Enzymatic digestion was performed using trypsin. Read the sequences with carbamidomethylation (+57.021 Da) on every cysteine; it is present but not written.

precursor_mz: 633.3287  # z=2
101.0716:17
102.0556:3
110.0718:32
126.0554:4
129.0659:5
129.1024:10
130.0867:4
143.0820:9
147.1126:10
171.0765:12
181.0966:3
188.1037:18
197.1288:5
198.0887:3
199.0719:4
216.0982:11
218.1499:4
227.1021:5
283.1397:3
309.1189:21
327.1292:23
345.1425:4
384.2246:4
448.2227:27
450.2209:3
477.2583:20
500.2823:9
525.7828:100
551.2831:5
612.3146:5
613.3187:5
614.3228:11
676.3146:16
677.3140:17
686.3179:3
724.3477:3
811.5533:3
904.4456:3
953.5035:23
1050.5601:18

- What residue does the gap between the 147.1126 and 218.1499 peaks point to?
  The interval measures 71.0373 and matches alanine (A), residue mass 71.0371.

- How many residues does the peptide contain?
  The peptide has 12 residues.

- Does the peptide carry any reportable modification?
  The answer is no.

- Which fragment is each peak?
  - y1 +K, 147.1126
- y2 +A, 218.1499
- y5 +PAN, 500.2823
- y6 +N, 614.3228
- y9 +PEL, 953.5035
- y9++, 477.2583
- y10 +P, 1050.5601
- y10++, 525.7828
- b2 +NT, 216.0982
- y1-H2O, 129.1024
- y1-NH3, 130.0867
- b2-H2O, 198.0887
- b2-NH3, 199.0719
- a2, 188.1037
- internal PE, 227.1021
- internal NPA, 283.1397
- internal PPELN, 551.2831
- E immonium, 102.0556

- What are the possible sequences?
  NTPPELNPANAK [99%]

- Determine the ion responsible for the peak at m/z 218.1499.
  m/z 218.1499 is due to y2, that is, the last 2 residues (AK), charge 1+.

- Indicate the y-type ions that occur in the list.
  y1, y2, y5, y6, y9 and y10.